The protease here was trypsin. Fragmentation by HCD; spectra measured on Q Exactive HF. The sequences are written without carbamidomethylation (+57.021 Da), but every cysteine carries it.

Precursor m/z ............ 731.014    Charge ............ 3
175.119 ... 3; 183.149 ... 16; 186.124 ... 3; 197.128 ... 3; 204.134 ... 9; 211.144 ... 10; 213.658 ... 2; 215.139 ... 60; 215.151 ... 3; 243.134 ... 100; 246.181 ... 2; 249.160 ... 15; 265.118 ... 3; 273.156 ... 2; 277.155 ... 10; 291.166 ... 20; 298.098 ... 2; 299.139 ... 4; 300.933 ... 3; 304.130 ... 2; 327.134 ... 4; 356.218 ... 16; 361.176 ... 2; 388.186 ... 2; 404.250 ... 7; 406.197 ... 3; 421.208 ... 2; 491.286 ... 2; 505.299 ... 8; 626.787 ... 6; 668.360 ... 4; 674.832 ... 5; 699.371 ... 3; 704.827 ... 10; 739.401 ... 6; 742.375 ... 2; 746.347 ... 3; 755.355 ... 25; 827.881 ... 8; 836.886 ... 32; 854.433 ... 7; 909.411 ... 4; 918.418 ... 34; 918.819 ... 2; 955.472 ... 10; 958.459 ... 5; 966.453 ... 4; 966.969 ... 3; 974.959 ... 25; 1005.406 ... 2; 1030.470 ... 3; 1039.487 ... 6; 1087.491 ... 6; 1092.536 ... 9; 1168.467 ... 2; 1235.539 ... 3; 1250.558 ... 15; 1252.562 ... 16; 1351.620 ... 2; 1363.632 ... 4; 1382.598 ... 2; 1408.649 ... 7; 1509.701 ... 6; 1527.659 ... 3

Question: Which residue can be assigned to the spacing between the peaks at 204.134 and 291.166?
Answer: The gap is 87.032, which matches serine (S), residue mass 87.032.

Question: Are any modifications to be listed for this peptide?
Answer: No modifications to list.

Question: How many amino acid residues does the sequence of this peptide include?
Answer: Length: 19 residues.

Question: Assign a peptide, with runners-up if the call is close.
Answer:
  IEIYYTGVCHTDAYTLSGK - 0.99

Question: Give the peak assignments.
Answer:
243.134 b2
215.139 a2
918.418 y16 2+
836.886 y15 2+
755.355 y14 2+
974.959 y17 2+
291.166 y3
1252.562 y11
356.218 b3
249.160 int. IY-CO
704.827 y13 2+
277.155 int. IY
955.472 y9
1092.536 y10
204.134 y2
505.299 y5
827.881 y15-H2O 2+
404.250 y4
1408.649 y13
854.433 y8
739.401 y7
1039.487 y18 2+
626.787 y11 2+
1509.701 y14
299.139 int. YY-CO
909.411 y16-H2O 2+
327.134 int. YY
668.360 y6
966.453 y17-NH3 2+
1235.539 y11-NH3
406.197 int. EIY
1030.470 y18-H2O 2+
186.124 y2-H2O
746.347 y14-H2O 2+
265.118 int. YT
273.156 y3-H2O
1351.620 y12
421.208 int. YTGV
298.098 int. CH
388.186 int. EIY-H2O